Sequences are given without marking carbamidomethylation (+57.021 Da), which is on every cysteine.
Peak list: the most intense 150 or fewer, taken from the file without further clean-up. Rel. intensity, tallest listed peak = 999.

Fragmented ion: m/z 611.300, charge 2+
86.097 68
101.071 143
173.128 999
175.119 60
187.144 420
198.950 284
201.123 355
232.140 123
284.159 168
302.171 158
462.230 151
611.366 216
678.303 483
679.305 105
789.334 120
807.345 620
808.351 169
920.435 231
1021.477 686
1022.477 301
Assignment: TVTLESETEGR, high
Molecular formula: C49H84N14O22 | Monoisotopic mass: 1220.5885 Da | Intensity explained: 82% | Backbone bonds with an ion: 7 of 10 | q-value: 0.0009 | From protein: Pregnancy zone protein (LOC506828, F1MJK3) | Position in protein: 60-70 | Protein's organism: Bos taurus | Peptide ends: one end was not made by the enzyme
Interpreted peaks:
- imm. L/I, 86.097
- a(2)+, 173.128
- y(1)+, 175.119
- b(2)+, 201.123
- y(2)+, 232.140
- b(3)-H2O+, 284.159
- b(3)+, 302.171
- y(4)+, 462.230
- y(6)+, 678.303
- y(6)+ isotope, 679.305
- y(7)-H2O+, 789.334
- y(7)+, 807.345
- y(7)+ isotope, 808.351
- y(8)+, 920.435
- y(9)+, 1021.477
- y(9)+ isotope, 1022.477

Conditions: Sample species: Bos taurus. Sample details: strain: TBL20 (BL20 infected with Theileria annulata Hissar); material: extracellular vesicles from culture supernatant; treatment: Theileria annulata infection; time: 12 hours conditioning; medium: RPMI with 20% EV-depleted fetal calf serum; extract: ultracentrifugation EV pellet, tryptic digest. Protein digestion was performed with trypsin. Acquired on Q Exactive.